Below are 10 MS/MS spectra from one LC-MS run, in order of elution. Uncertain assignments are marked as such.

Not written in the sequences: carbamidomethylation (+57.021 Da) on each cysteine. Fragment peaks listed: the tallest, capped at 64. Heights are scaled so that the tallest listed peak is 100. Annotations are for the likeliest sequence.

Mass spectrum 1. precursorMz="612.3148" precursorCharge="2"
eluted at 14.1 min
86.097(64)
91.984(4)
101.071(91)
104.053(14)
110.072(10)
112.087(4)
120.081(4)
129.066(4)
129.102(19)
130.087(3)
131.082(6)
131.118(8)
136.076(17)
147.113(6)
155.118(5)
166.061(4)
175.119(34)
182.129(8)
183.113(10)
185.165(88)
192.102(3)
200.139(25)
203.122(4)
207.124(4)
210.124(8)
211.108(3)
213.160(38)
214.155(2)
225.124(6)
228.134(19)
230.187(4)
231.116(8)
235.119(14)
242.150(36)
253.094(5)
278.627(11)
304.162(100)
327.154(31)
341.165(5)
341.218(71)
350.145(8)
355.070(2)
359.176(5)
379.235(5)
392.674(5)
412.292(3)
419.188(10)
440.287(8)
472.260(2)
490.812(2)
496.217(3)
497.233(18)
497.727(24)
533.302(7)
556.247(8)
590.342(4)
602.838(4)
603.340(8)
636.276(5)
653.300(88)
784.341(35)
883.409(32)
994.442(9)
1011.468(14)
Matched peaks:
  175.119 y1 +R
  304.162 y2 +E
  419.188 y3 +D
  556.247 y4 +H
  653.300 y5 +P
  327.154 y5++
  784.341 y6 +M
  392.674 y6++
  883.409 y7 +V
  1011.468 y8 +Q
  213.160 b2 +VL
  341.218 b3 +Q
  440.287 b4 +V
  636.276 y5-NH3
  994.442 y8-NH3
  497.233 y8-H2O++
  497.727 y8-NH3++
  185.165 a2
  412.292 a4
  200.139 QV-CO internal
  203.122 VM-CO internal
  207.124 PH-CO internal
  214.155 LQ-CO internal
  228.134 QV internal
  231.116 VM internal
  235.119 PH internal
  242.150 LQ internal
  253.094 HD internal
  350.145 PHD internal
  359.176 QVM internal
  472.260 LQVM internal
  86.097 imm L/I
  101.071 imm Q
  104.053 imm M
  110.072 imm H
  112.087 imm R-NH3
Rank 1: VLQVMPHDER (prob. 0.99)

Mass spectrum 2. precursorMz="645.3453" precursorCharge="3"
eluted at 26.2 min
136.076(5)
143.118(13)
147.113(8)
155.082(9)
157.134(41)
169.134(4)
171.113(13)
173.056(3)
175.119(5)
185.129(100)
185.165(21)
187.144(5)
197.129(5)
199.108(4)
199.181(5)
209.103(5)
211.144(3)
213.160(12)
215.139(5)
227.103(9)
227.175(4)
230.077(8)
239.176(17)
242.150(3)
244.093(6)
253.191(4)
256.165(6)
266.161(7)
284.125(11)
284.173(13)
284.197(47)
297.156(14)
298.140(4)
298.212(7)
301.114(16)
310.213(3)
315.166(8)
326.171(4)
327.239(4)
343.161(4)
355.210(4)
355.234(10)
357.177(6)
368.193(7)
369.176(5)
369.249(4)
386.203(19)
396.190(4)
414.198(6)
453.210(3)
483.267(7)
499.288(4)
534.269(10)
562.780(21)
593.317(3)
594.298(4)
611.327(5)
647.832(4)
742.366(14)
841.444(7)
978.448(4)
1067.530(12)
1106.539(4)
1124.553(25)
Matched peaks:
  147.113 y1 +K
  284.173 y2 +H
  355.210 y3 +A
  483.267 y4 +Q
  611.327 y5 +Q
  742.366 y6 +M
  841.444 y7 +V
  1067.530 y9 +PE
  534.269 y9++
  1124.553 y10 +G
  562.780 y10++
  647.832 y12++ +GI
  185.129 b2 +IA
  284.197 b3 +V
  266.161 y2-H2O
  594.298 y5-NH3
  1106.539 y10-H2O
  157.134 a2
  143.118 AV-CO internal
  155.082 GP internal
  171.113 AV internal
  173.056 GD internal
  185.165 VL-CO internal
  199.108 PE-CO internal
  209.103 AH internal
  213.160 VL internal
  227.103 PE internal
  230.077 GDG internal
  242.150 LAG internal
  244.093 AGD internal
  284.125 GPE internal
  301.114 AGDG internal
  326.171 PEV internal
  343.161 GDGI internal
  355.234 AVLA internal
  357.177 LAGD internal
Rank 1: IAVLAGDGIGPEVMQQAHK (prob. 0.99)

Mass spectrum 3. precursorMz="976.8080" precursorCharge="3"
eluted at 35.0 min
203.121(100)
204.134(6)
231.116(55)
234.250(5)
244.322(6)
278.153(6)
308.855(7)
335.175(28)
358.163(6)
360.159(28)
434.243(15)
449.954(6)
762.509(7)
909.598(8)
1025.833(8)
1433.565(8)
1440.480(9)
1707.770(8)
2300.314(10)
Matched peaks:
  278.153 y2 +MK
  335.175 y3 +G
  434.243 y4 +V
  231.116 b2 +MV
  360.159 b3 +E
  203.121 a2
  358.163 ELD internal
Rank 1: MVEMHANDRNELDSAQAGDIIAIVGMK (prob. 0.60)

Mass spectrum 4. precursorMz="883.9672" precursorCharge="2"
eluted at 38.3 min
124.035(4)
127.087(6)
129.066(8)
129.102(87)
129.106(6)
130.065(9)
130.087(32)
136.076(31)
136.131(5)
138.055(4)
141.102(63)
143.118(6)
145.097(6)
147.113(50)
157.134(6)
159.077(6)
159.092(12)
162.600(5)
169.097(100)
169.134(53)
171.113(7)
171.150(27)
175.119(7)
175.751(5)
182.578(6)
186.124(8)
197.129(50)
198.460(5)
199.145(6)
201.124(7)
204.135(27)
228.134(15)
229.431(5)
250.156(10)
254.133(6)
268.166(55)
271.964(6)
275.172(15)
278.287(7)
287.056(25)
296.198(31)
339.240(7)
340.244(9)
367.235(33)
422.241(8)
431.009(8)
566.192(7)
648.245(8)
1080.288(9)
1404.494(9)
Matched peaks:
  147.113 y1 +K
  204.135 y2 +G
  275.172 y3 +A
  422.241 y4 +F
  169.097 b2 +AP
  268.166 b3 +V
  367.235 b4 +V
  129.102 y1-H2O
  130.087 y1-NH3
  186.124 y2-H2O
  250.156 b3-H2O
  141.102 a2
  339.240 a4
  129.066 GA internal
  169.134 PV-CO internal
  171.150 VV-CO internal
  197.129 PV internal
  199.145 VV internal
  228.134 VQ internal
  296.198 PVV internal
Rank 1: APVVVQFSNGGAAFFAGK (prob. 0.90)

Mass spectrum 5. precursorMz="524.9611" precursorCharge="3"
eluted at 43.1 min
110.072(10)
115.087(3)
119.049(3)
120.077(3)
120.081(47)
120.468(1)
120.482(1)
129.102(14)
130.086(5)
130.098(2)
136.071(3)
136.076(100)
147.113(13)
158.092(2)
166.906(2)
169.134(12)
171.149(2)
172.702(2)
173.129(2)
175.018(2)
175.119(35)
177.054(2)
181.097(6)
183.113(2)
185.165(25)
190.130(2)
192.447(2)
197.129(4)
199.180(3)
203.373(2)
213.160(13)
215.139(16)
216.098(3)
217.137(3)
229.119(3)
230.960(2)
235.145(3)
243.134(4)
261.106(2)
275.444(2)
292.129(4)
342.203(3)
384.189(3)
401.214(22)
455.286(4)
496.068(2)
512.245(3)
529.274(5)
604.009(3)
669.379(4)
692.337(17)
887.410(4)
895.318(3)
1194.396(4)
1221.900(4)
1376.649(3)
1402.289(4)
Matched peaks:
  175.119 y1 +R
  401.214 y3 +PE
  529.274 y4 +Q
  692.337 y5 +Y
  213.160 b2 +VI
  342.203 b3 +E
  455.286 b4 +I
  158.092 y1-NH3
  384.189 y3-NH3
  512.245 y4-NH3
  185.165 a2
  215.139 IE-CO internal
  229.119 LD internal
  243.134 IE internal
  292.129 YQ internal
  136.076 imm Y
Rank 1: VIEILDVVYQPER (prob. 0.99)

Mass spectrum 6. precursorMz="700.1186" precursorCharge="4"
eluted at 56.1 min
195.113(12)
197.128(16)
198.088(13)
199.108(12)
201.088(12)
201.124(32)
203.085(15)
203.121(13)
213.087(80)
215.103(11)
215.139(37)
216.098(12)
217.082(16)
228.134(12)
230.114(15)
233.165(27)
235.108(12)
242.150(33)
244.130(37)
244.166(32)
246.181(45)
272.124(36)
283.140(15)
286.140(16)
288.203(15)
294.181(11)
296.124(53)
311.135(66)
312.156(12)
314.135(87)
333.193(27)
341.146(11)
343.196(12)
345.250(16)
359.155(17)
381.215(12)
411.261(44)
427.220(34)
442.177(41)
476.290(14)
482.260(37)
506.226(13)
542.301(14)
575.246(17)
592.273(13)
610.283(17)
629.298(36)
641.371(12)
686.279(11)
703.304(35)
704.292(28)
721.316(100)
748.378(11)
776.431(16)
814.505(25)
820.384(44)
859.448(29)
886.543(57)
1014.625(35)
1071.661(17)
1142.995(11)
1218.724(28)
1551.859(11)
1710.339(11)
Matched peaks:
  246.181 y2 +VK
  345.250 y3 +V
  476.290 y4 +M
  886.543 y8
  1071.661 y10 +GK
  1218.724 y11 +F
  1551.859 y14 +MAM
  776.431 y14++
  244.130 b2 +KD
  359.155 b3 +D
  506.226 b4 +F
  721.316 b6 +SQ
  820.384 b7 +V
  341.146 b3-H2O
  575.246 b5-H2O
  703.304 b6-H2O
  704.292 b6-NH3
  296.124 PDT-H2O internal
  312.156 VPD internal
  314.135 PDT internal
  333.193 FGK internal
  411.261 PTLV internal
  427.220 PDTL internal
  542.301 PTLVM internal
  629.298 PDTLMA internal
  641.371 PTLVMV internal
Rank 1: KDDFSQVPDTLMAMFGKPTLVMVVK (prob. 0.99)

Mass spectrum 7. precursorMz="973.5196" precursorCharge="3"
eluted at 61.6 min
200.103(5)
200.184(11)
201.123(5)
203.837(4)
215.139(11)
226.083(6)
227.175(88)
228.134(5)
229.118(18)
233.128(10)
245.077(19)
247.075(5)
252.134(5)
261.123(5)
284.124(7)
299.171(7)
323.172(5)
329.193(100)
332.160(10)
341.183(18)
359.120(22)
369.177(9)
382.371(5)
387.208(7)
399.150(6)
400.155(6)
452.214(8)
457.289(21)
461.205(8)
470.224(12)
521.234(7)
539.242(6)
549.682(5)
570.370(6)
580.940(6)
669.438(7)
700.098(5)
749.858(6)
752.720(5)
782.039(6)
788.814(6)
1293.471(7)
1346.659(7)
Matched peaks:
  329.193 y3 +PGR
  457.289 y4 +K
  570.370 y5 +L
  669.438 y6 +V
  227.175 b2 +IL
  201.123 SL internal
  229.118 ID internal
  233.128 PY-CO internal
  245.077 DE internal
  261.123 PY internal
  299.171 QLG internal
  332.160 PYA internal
  359.120 DEN internal
  461.205 PYAE internal
Rank 1: ILIDENMPYAESLFSQLGEVVLKPGR (prob. 0.60)

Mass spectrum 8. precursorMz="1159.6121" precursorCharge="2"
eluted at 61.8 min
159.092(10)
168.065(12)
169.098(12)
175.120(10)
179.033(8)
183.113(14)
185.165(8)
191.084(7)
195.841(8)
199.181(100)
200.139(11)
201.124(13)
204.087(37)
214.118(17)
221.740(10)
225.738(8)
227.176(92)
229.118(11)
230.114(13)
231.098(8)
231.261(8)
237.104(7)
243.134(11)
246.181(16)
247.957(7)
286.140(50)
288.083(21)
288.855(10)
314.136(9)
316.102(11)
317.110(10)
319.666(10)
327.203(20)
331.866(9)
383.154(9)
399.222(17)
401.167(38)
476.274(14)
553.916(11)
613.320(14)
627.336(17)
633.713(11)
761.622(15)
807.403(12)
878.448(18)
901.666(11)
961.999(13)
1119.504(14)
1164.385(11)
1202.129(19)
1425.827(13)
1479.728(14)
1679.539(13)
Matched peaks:
  246.181 y2 +VK
  476.274 y4 +TE
  807.403 y7 +TTE
  878.448 y8 +A
  1479.728 y13
  227.176 b2 +IL
  613.320 b6
  199.181 a2
  286.140 DGL internal
  288.083 DDG internal
  399.222 DGLI internal
  401.167 DDGL internal
Rank 1: ILVDDGLIEMEVIATTETEVK (prob. 0.90)

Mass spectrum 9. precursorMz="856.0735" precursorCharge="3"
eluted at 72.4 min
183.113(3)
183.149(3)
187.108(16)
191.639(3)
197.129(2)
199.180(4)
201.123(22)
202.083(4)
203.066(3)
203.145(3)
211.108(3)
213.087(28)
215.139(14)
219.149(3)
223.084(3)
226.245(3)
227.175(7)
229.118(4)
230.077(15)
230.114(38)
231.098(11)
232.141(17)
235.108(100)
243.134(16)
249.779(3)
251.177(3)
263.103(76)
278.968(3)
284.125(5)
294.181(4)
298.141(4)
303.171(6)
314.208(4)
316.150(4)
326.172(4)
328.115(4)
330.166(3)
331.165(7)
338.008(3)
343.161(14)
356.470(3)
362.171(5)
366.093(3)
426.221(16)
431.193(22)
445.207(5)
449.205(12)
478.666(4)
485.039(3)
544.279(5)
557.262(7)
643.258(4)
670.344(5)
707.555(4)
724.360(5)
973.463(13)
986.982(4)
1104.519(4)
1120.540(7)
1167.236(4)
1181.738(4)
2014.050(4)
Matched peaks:
  232.141 y2 +GR
  426.221 y4 +GH
  557.262 y5 +M
  670.344 y6 +I
  973.463 y8 +TW(ox)
  1120.540 y9 +F
  263.103 b2 +DF
  362.171 b3 +V
  449.205 b4 +S
  431.193 b4-H2O
  544.279 b5-H2O
  235.108 a2
  183.113 SL-H2O internal
  187.108 VS internal
  199.180 LL-CO internal
  201.123 SL internal
  203.066 SD internal
  213.087 DP internal
  215.139 LE-CO internal
  227.175 LL internal
  229.118 DL internal
  243.134 LE internal
  314.208 SLL internal
  326.172 PDL internal
  328.115 DDP internal
  330.166 LES internal
Rank 1: DFVSLLESDDPDLFTW(ox)IMGHGR (prob. 0.85)

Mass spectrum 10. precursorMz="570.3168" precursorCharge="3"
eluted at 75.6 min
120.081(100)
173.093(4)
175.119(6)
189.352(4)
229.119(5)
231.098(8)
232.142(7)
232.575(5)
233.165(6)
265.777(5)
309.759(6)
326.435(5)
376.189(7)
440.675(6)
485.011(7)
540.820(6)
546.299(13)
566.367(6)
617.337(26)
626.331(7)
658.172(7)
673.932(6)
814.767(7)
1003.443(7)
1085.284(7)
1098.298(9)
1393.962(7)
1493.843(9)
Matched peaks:
  175.119 y1 +R
  232.142 y2 +G
  546.299 y5 +SNL
  617.337 y6 +A
  231.098 b2 +TE
  229.119 DL internal
  376.189 FDL internal
  120.081 imm F
Rank 1: TEFDLLLFLASNLGR (prob. 0.90)

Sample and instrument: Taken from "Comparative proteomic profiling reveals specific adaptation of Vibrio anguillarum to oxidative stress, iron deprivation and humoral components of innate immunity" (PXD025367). Sampled organism(s): Vibrio anguillarum. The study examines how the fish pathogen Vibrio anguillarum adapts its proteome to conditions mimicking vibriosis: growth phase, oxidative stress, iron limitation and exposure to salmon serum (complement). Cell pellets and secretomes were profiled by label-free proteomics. enzyme=trypsin. Tandem mass spectra were obtained on Q Exactive by means of HCD fragmentation.